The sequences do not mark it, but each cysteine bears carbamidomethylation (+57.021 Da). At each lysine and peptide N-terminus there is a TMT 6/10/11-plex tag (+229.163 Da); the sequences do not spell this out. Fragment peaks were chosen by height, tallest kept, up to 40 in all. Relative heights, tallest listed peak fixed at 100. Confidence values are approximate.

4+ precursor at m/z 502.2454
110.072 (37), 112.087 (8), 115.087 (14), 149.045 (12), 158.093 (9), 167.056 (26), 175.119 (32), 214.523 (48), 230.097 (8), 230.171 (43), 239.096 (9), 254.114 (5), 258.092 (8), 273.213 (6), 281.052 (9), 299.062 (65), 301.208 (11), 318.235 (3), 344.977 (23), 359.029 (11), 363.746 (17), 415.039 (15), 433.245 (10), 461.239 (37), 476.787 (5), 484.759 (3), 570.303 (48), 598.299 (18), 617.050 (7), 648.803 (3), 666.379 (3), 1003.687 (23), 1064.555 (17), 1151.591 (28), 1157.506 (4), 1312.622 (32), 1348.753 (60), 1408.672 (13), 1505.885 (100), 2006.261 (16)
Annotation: 175.119 -> y1 +R, 1064.555 -> y7, 1151.591 -> y8 +S, 1408.672 -> y10 +PC, 301.208 -> b1 +A, 461.239 -> b2 +C, 598.299 -> b3 +H, 158.093 -> y1-NH3, 273.213 -> a1, 433.245 -> a2, 570.303 -> a3, 110.072 -> immonium H, 112.087 -> immonium R-NH3, 230.171 -> whole tag
Candidates:
1) ACHPCSPMCKGSR, 0.99
Modified residues: only the fixed ones; Calculated mass: 2004.9520 Da; Organism: Homo sapiens; Neutral mass: 2004.952 Da; Order not fixed by the main ion series: P4-C5, P7-S12

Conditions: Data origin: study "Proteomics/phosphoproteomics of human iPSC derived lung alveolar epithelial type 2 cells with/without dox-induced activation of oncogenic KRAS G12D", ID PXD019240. The sample is from Homo sapiens. Recorded for this sample: strain: iPSC line with NKX2-1 GFP and SFTPC tdTomato reporters; material: iPSC-derived alveolar epithelial type 2 cells; genotype: doxycycline-inducible KRAS G12D in AAVS1; extract: whole proteome; tmt mix: doxycycline vs vehicle. The peptides come from proteins digested with trypsin. Run on Q Exactive HF-X. Fragment peaks have been charge-reduced to 1+ wherever their charge could be determined.